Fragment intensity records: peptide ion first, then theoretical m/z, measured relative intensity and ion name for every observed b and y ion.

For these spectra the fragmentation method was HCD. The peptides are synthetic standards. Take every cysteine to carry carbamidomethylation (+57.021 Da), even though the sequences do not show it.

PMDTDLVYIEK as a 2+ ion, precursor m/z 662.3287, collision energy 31
```
147.113 ... 0.30 (y1);
229.101 ... 0.54 (b2);
276.155 ... 0.41 (y2);
344.127 ... 0.56 (b3);
389.239 ... 0.36 (y3);
552.303 ... 0.75 (y4);
560.202 ... 0.33 (b5);
651.371 ... 0.24 (y5);
673.286 ... 0.23 (b6);
764.455 ... 0.24 (y6);
772.355 ... 0.26 (b7);
879.482 ... 0.20 (y7);
935.418 ... 0.16 (b8);
980.530 ... 0.31 (y8);
1048.502 ... 0.02 (b9);
1095.557 ... 1.00 (y9);
1177.545 ... 0.01 (b10);
1226.597 ... 0.63 (y10)
```

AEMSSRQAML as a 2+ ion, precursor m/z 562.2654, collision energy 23
```
132.102 ... 0.24 (y1);
201.087 ... 0.72 (b2);
263.142 ... 0.41 (y2);
332.127 ... 0.15 (b3);
395.679 ... 0.04 (b7(2+));
419.159 ... 0.04 (b4);
431.198 ... 0.53 (b8(2+));
462.225 ... 0.43 (y8(2+));
496.718 ... 0.37 (b9(2+));
618.339 ... 0.04 (y5);
662.293 ... 0.10 (b6);
705.371 ... 0.20 (y6);
790.351 ... 0.10 (b7);
792.403 ... 0.63 (y7);
861.388 ... 1.00 (b8);
923.444 ... 0.85 (y8);
992.429 ... 0.46 (b9)
```

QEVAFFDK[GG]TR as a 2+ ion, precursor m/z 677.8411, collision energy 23
```
175.119 ... 0.12 (y1);
258.108 ... 0.36 (b2);
276.167 ... 0.08 (y2);
357.177 ... 0.31 (b3);
428.214 ... 0.16 (b4);
464.238 ... 0.12 (y6(2+));
499.756 ... 0.20 (y7(2+));
518.305 ... 0.14 (y3);
549.291 ... 0.13 (y8(2+));
575.282 ... 0.10 (b5);
633.331 ... 0.39 (y4);
780.400 ... 1.00 (y5);
927.468 ... 0.78 (y6);
998.505 ... 0.79 (y7);
1097.574 ... 0.61 (y8);
1226.616 ... 0.06 (y9)
```

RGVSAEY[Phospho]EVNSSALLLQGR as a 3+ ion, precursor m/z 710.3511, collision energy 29
```
175.119 ... 0.05 (y1);
232.140 ... 0.27 (y2);
360.199 ... 0.38 (y3);
422.173 ... 0.05 (b7(2+));
471.267 ... 0.12 (b5);
473.283 ... 0.93 (y4);
486.695 ... 0.25 (b8(2+));
536.229 ... 0.23 (b9(2+));
586.367 ... 0.89 (y5);
593.250 ... 0.19 (b10(2+));
600.310 ... 0.31 (b6);
636.766 ... 0.32 (b11(2+));
699.451 ... 0.71 (y6);
715.801 ... 0.04 (b13(2+));
770.488 ... 0.55 (y7);
828.885 ... 0.04 (b15(2+));
843.340 ... 0.21 (b7);
857.520 ... 0.42 (y8);
944.552 ... 0.35 (y9);
958.462 ... 0.11 (y17(2+));
972.382 ... 1.00 (b8);
1058.595 ... 0.40 (y10);
1071.451 ... 0.66 (b9);
1185.494 ... 0.16 (b10);
1430.595 ... 0.04 (b13)
```

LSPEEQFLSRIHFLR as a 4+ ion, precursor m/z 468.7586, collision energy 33
```
175.119 ... 0.21 (y1);
201.123 ... 0.29 (b2);
218.139 ... 0.03 (y3(2+));
286.669 ... 0.03 (y4(2+));
288.203 ... 0.08 (y2);
347.882 ... 0.03 (y8(3+));
396.905 ... 0.02 (y9(3+));
421.261 ... 0.04 (y6(2+));
435.271 ... 0.15 (y3);
464.777 ... 0.74 (y7(2+));
521.319 ... 0.69 (y8(2+));
525.619 ... 0.02 (y12(3+));
557.970 ... 0.71 (y13(3+));
572.330 ... 0.09 (y4);
586.981 ... 0.04 (y14(3+));
594.854 ... 0.58 (y9(2+));
658.883 ... 0.46 (y10(2+));
685.414 ... 0.05 (y5);
723.404 ... 0.92 (y11(2+));
787.926 ... 1.00 (y12(2+));
792.912 ... 0.02 (b13(2+));
836.452 ... 0.03 (y13(2+))
```

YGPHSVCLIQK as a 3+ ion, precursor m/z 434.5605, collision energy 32
```
147.113 ... 0.80 (y1);
221.092 ... 0.34 (b2);
228.106 ... 0.04 (b4(2+));
271.622 ... 0.06 (b5(2+));
275.171 ... 0.87 (y2);
321.156 ... 0.04 (b6(2+));
331.189 ... 0.06 (y5(2+));
388.255 ... 0.85 (y3);
401.171 ... 0.15 (b7(2+));
455.204 ... 0.15 (b4);
492.768 ... 1.00 (y8(2+));
501.340 ... 0.56 (y4);
541.295 ... 0.18 (y9(2+));
542.236 ... 0.13 (b5);
569.805 ... 0.83 (y10(2+));
641.304 ... 0.25 (b6);
661.370 ... 0.80 (y5);
760.439 ... 0.30 (y6);
801.335 ... 0.31 (b7);
847.471 ... 0.93 (y7);
914.419 ... 0.23 (b8);
984.530 ... 0.38 (y8)
```

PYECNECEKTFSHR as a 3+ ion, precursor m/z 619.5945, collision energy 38
```
175.119 ... 0.78 (y1);
261.123 ... 0.24 (b2);
312.178 ... 0.21 (y2);
390.166 ... 0.14 (b3);
399.210 ... 0.42 (y3);
532.751 ... 0.13 (y8(2+));
546.278 ... 0.60 (y4);
550.197 ... 0.08 (b4);
597.272 ... 0.07 (y9(2+));
647.326 ... 1.00 (y5);
664.240 ... 0.10 (b5);
734.309 ... 0.16 (y11(2+));
775.421 ... 0.49 (y6);
798.830 ... 0.12 (y12(2+));
880.362 ... 0.19 (y13(2+));
904.464 ... 0.28 (y7);
1064.494 ... 0.45 (y8);
1193.537 ... 0.23 (y9);
1307.580 ... 0.12 (y10);
1467.610 ... 0.11 (y11)
```

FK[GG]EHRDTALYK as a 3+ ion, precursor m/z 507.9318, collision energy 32
```
147.113 ... 0.73 (y1);
310.176 ... 0.47 (y2);
390.214 ... 0.09 (b2);
423.260 ... 0.09 (y3);
433.740 ... 0.15 (y7(2+));
464.225 ... 0.12 (b6(2+));
502.270 ... 0.71 (y8(2+));
514.749 ... 0.18 (b7(2+));
519.256 ... 0.19 (b3);
550.268 ... 1.00 (b8(2+));
566.791 ... 0.95 (y9(2+));
595.345 ... 0.11 (y5);
606.810 ... 0.88 (b9(2+));
656.315 ... 0.04 (b4);
687.860 ... 0.51 (y10(2+));
688.341 ... 0.45 (b10(2+));
1099.528 ... 0.20 (b8);
1132.575 ... 0.04 (y9);
1212.612 ... 0.10 (b9)
```

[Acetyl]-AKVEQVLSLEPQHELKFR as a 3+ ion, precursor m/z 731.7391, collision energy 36
```
175.119 ... 0.19 (y1);
242.150 ... 0.21 (b2);
299.663 ... 0.01 (b5(2+));
322.187 ... 0.14 (y2);
341.218 ... 0.42 (b3);
349.198 ... 0.02 (b6(2+));
405.740 ... 0.01 (b7(2+));
415.238 ... 0.25 (y6(2+));
449.256 ... 0.04 (b8(2+));
450.282 ... 0.15 (y3);
470.261 ... 0.23 (b4);
479.267 ... 0.03 (y7(2+));
527.793 ... 0.56 (y8(2+));
563.366 ... 0.30 (y4);
592.315 ... 0.03 (y9(2+));
598.320 ... 0.09 (b5);
648.857 ... 0.03 (y10(2+));
692.409 ... 0.37 (y5);
697.388 ... 0.12 (b6);
748.915 ... 0.10 (y12(2+));
798.449 ... 0.05 (y13(2+));
810.472 ... 0.03 (b7);
829.468 ... 0.40 (y6);
862.478 ... 0.06 (y14(2+));
897.504 ... 0.05 (b8);
926.999 ... 0.05 (y15(2+));
957.526 ... 0.10 (y7);
976.534 ... 0.03 (y16(2+));
1010.588 ... 0.02 (b9);
1054.579 ... 1.00 (y8);
1139.631 ... 0.01 (b10);
1183.622 ... 0.18 (y9);
1296.706 ... 0.10 (y10);
1383.738 ... 0.23 (y11);
1496.822 ... 0.12 (y12);
1595.890 ... 0.02 (y13)
```

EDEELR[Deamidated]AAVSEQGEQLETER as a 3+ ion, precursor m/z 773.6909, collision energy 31
```
175.119 ... 0.27 (y1);
245.077 ... 0.11 (b2);
304.162 ... 0.12 (y2);
374.119 ... 0.11 (b3);
405.209 ... 0.39 (y3);
503.162 ... 0.12 (b4);
534.252 ... 0.58 (y4);
545.262 ... 0.10 (y9(2+));
616.246 ... 0.20 (b5);
647.336 ... 0.61 (y5);
653.299 ... 0.04 (y11(2+));
773.871 ... 0.16 (y14(2+));
775.394 ... 0.41 (y6);
844.368 ... 0.04 (b7);
852.413 ... 0.13 (y15(2+));
904.437 ... 0.19 (y7);
915.405 ... 0.14 (b8);
961.458 ... 1.00 (y8);
1014.474 ... 0.13 (b9);
1089.517 ... 0.36 (y9);
1218.560 ... 0.19 (y10);
1305.592 ... 0.29 (y11)
```

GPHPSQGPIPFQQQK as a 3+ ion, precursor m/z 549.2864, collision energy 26
```
147.113 ... 0.02 (y1);
155.081 ... 0.02 (b2);
292.140 ... 0.03 (b3);
331.156 ... 0.04 (b7(2+));
379.683 ... 0.35 (b8(2+));
388.208 ... 0.65 (y6(2+));
403.230 ... 0.01 (y3);
436.225 ... 0.12 (b9(2+));
484.751 ... 0.01 (b10(2+));
531.289 ... 0.06 (y4);
604.284 ... 0.05 (b6);
661.305 ... 0.30 (b7);
678.357 ... 0.09 (y5);
775.410 ... 1.00 (y6);
871.442 ... 0.28 (b9);
888.494 ... 0.02 (y7)
```

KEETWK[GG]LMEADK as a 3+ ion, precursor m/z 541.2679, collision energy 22
```
147.113 ... 0.12 (y1);
262.140 ... 0.07 (y2);
297.134 ... 0.04 (y5(2+));
333.177 ... 0.14 (y3);
353.676 ... 0.07 (y6(2+));
387.187 ... 0.09 (b3);
458.730 ... 0.47 (b6(2+));
462.219 ... 0.36 (y4);
474.745 ... 0.27 (y7(2+));
488.235 ... 0.13 (b4);
515.272 ... 0.30 (b7(2+));
567.784 ... 0.13 (y8(2+));
580.792 ... 0.12 (b8(2+));
593.260 ... 0.83 (y5);
618.308 ... 0.07 (y9(2+));
645.313 ... 0.07 (b9(2+));
674.314 ... 0.39 (b5);
682.829 ... 0.03 (y10(2+));
706.344 ... 1.00 (y6);
738.345 ... 0.20 (b11(2+));
747.351 ... 0.16 (y11(2+));
916.452 ... 0.10 (b6);
948.482 ... 0.07 (y7)
```